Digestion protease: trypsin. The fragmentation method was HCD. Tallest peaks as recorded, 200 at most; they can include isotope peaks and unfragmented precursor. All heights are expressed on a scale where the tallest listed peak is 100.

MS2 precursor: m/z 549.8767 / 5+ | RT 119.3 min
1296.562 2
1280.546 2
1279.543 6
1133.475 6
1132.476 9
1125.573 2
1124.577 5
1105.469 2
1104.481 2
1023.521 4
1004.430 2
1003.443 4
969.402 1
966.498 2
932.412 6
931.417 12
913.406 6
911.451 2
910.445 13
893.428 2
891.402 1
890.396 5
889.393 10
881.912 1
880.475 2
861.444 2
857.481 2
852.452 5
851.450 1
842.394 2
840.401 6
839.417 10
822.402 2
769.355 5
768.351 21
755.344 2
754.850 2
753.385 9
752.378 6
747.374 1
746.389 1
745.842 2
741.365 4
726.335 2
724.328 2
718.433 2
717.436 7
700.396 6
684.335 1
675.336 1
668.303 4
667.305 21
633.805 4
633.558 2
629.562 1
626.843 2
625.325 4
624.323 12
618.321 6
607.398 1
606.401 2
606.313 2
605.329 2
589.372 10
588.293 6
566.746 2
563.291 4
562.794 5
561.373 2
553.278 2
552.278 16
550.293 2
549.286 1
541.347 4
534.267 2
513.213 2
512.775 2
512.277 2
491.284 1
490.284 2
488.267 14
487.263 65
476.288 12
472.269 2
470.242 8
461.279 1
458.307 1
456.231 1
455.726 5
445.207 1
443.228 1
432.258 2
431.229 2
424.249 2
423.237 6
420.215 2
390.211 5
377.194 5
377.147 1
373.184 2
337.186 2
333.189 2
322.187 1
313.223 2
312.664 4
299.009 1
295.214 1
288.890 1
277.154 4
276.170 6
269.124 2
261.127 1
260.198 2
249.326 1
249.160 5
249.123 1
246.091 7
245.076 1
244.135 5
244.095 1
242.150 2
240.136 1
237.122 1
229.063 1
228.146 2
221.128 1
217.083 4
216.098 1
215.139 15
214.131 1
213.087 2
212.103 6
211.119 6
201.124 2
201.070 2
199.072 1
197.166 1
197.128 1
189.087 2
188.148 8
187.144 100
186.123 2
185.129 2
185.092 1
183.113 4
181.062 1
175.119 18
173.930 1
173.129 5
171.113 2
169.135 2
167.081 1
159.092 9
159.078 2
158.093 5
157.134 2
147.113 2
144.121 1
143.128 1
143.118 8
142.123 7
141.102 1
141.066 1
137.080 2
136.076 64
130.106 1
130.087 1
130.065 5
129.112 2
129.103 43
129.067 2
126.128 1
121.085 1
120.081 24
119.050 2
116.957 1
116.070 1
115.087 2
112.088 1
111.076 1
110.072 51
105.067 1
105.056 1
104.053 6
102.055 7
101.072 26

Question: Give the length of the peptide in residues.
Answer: Number of residues: 23.

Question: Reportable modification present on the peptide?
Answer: No, none to report.

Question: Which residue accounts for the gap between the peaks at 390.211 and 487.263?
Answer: A residue mass of 97.053, that of proline (P), matches the observed gap of 97.052.

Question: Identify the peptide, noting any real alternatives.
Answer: TLYGRPNWDNEFKTIASQHPNTR [99%]

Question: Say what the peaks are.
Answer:
175.12 → y1
276.17 → y2
390.21 → y3
487.26 → y4
244.14 → y4^2+
624.32 → y5
312.66 → y5^2+
752.38 → y6
839.42 → y7
420.22 → y7^2+
910.45 → y8
455.73 → y8^2+
1023.52 → y9
512.28 → y9^2+
1124.58 → y10
562.79 → y10^2+
626.84 → y11^2+
215.14 → b2
158.09 → y1-NH3
373.18 → y3-NH3
470.24 → y4-NH3
606.31 → y5-H2O
893.43 → y8-NH3
618.32 → y11-NH3^2+
197.13 → b2-H2O
187.14 → a2
141.07 → int. AS-H2O
157.13 → int. IA-CO
159.08 → int. AS
185.13 → int. IA
212.10 → int. PN
214.13 → int. GR
216.10 → int. SQ
244.10 → int. NE
249.16 → int. LY-CO
277.15 → int. LY
377.19 → int. YGR
513.21 → int. PNWD
101.07 → immonium Q
102.06 → immonium E
110.07 → immonium H
112.09 → immonium R-NH3
120.08 → immonium F
129.11 → immonium R
136.08 → immonium Y
159.09 → immonium W
111.08 → immonium H isotope
121.09 → immonium F isotope
137.08 → immonium Y isotope
188.15 → a2 isotope
456.23 → y8^2+ isotope
488.27 → y4 isotope
512.78 → y9^2+ isotope
563.29 → y10^2+ isotope
625.33 → y5 isotope
911.45 → y8 isotope
1125.57 → y10 isotope

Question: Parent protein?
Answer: NADPH oxidase 2 (CYBB, P04839), residues 509 to 531.